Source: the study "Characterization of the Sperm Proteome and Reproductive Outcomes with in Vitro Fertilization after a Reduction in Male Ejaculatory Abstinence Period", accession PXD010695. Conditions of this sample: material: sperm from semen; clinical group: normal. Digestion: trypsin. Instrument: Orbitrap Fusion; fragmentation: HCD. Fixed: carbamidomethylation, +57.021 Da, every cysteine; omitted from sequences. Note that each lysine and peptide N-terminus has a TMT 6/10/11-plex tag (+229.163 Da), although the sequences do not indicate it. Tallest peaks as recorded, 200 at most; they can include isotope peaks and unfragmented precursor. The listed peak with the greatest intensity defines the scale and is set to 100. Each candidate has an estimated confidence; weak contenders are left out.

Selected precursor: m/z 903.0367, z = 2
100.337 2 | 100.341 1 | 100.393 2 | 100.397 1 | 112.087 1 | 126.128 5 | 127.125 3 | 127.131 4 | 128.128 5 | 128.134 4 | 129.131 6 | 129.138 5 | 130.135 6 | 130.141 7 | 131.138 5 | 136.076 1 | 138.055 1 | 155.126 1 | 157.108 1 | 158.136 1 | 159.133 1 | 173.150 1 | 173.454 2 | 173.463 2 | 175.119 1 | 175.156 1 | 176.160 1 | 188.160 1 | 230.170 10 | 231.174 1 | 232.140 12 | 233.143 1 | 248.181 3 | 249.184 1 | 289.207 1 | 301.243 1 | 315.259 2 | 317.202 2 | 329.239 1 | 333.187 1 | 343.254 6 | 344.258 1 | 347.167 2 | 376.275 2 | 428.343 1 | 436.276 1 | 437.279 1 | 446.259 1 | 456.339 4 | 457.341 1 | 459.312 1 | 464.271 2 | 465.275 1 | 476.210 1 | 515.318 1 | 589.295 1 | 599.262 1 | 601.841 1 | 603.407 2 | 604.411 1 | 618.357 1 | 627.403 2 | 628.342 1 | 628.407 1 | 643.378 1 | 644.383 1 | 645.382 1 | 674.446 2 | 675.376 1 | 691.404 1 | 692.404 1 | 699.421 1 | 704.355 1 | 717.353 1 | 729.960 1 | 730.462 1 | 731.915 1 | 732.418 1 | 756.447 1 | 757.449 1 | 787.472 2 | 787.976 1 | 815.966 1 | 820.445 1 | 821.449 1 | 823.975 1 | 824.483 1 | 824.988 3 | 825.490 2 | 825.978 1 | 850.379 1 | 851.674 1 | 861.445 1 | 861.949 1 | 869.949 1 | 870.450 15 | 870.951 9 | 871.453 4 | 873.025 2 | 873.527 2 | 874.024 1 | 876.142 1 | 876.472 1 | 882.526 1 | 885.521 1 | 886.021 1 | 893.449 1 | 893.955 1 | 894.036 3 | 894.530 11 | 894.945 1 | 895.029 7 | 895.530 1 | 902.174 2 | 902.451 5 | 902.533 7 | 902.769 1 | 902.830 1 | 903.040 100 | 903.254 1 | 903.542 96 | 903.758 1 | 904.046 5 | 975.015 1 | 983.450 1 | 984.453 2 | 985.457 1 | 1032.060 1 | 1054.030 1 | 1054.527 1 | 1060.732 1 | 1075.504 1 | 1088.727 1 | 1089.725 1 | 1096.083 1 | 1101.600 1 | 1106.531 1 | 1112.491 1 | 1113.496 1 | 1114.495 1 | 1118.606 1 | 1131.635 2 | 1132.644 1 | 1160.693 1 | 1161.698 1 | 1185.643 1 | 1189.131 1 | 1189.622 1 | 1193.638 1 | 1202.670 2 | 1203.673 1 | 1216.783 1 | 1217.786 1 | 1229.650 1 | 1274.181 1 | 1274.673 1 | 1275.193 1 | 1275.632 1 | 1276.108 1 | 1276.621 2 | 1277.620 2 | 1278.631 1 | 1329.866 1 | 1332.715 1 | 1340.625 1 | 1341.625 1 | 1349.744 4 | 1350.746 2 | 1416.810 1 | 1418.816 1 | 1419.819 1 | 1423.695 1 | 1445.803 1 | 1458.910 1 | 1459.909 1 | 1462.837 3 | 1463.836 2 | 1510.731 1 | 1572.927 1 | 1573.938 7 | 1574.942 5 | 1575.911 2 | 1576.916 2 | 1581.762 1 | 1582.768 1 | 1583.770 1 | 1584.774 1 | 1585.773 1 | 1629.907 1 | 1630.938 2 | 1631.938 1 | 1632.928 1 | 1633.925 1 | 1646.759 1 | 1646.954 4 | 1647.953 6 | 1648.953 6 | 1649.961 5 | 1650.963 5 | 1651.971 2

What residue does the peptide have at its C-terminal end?
Arginine, i.e. R.

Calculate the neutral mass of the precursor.
A neutral mass of 1804.059 Da follows from (m/z − 1.00728) × 2.

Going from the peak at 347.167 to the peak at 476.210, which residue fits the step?
Delta = 129.043; match: glutamate (E) (residue mass 129.043).

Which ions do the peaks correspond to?
imm(R-NH3) 112.087, reporter 126.128, reporter 127.125, reporter 127.131, reporter 128.128, reporter 128.134, reporter 129.131, reporter 129.138, reporter 130.135, reporter 130.141, reporter 131.138, y1-H2O 157.108, y1 175.119, cleaved tag 230.170, cleaved tag isotope 231.174, y2 232.140, y2 isotope 233.143, a1 315.259, b1 343.254, b1 isotope 344.258, y3 347.167, a2 428.343, b2 456.339, b2 isotope 457.341, y4 476.210, y5 589.295, y9 2+ 601.841, b3 603.407, b3 isotope 604.411, b4 674.446, y10 2+ 675.376, y6 717.353, b9 2+ 729.960, b9 2+ isotope 730.462, y11 2+ 731.915, y11 2+ isotope 732.418, b10 2+ 787.472, b10 2+ isotope 787.976, precursor-H2O 2+ 894.036, precursor-NH3 2+ 894.530, precursor-NH3 2+ isotope 895.029, precursor-NH3 2+ 2nd isotope 895.530, precursor 2+ 903.040, precursor 2+ isotope 903.542, precursor 2+ 2nd isotope 904.046, a6 1060.732, b6 1088.727, b6 isotope 1089.725, y8 1131.635, y8 isotope 1132.644, y9-NH3 1185.643, y9 1202.670, y9 isotope 1203.673, b7 1216.783, b7 isotope 1217.786, b8 1329.866, y10-NH3 1332.715, y10 1349.744, y10 isotope 1350.746, y11-NH3 1445.803, b9 1458.910, b9 isotope 1459.909, b10 1573.938, b10 isotope 1574.942

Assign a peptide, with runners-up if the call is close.
LIFAGKQLEDGR (near certain, 99%)
Further peaks fit a co-eluting peptide: SFPCFDEPAM(+15.99)K, 2+, precursor 901.95. Ions: y1 376.275, b2 464.271, y4 691.404, y5 820.445, b6 983.450, b7 1112.491